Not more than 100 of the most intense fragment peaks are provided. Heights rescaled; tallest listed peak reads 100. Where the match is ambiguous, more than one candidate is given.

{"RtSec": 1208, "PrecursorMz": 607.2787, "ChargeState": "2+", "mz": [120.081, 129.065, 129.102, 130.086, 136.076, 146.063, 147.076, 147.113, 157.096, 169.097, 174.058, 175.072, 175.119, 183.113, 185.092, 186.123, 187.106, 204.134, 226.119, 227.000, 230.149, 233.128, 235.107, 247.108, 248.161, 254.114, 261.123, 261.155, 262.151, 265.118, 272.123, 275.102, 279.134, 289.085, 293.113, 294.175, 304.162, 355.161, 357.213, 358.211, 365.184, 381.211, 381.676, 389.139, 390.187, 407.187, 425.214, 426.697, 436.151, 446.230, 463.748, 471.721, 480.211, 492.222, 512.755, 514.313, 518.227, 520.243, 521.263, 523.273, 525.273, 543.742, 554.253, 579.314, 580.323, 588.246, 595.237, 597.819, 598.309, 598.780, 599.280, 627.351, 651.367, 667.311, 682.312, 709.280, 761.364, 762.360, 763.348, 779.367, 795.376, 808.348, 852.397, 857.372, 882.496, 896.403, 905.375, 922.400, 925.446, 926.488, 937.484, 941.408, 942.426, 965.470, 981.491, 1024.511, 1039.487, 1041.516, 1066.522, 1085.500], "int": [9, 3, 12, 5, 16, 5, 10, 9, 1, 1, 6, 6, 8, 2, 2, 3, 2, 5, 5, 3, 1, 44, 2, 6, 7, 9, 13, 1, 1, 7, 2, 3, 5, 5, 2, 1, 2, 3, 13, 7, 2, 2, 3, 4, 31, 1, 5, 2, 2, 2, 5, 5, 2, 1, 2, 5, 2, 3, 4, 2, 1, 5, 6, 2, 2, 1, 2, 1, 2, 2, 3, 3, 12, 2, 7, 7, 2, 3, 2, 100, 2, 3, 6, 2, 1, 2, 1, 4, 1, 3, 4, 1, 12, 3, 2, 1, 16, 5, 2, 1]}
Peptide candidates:
  SSPYPQEYSR, 0.99
Modifications: none
Chemical formula: C53H76N14O19
Calculated monoisotopic mass: 1212.5411 Da
Share of listed intensity explained: 57%
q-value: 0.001
Source protein: Histone acetyltransferase KAT6A (KAT6A, Q92794)
Residues: 524-533
Observed mass: 1212.543 Da
Cleavage: one end was not made by the enzyme
Order not fixed by the main ion series: none
Peaks accounted for: y6+ at 779.367, int PY-CO at 233.128, y6++ at 390.187, y8+ at 1039.487, imm(Y) at 136.076, int PY at 261.123, y7+ at 942.426, a2+ at 147.076, b3-H2O+ at 254.114, y1+ at 175.119, y5+ at 682.312, int EY-CO at 265.118, y4+ at 554.253, b2+ at 175.072, y7++ at 471.721, int PQ at 226.119, y3+ at 425.214, y6-NH3++ at 381.676, int PQE at 355.161, y8++ at 520.243, int EY-H2O at 275.102, int EY at 293.113, b3+ at 272.123, int SP at 185.092, y6-H2O+ at 761.364, int YPQE at 518.227, int SP-CO at 157.096, y2+ at 262.151

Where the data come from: This sample is of Homo sapiens origin. Protease: trypsin. Instrument: Orbitrap Exploris 480, HCD.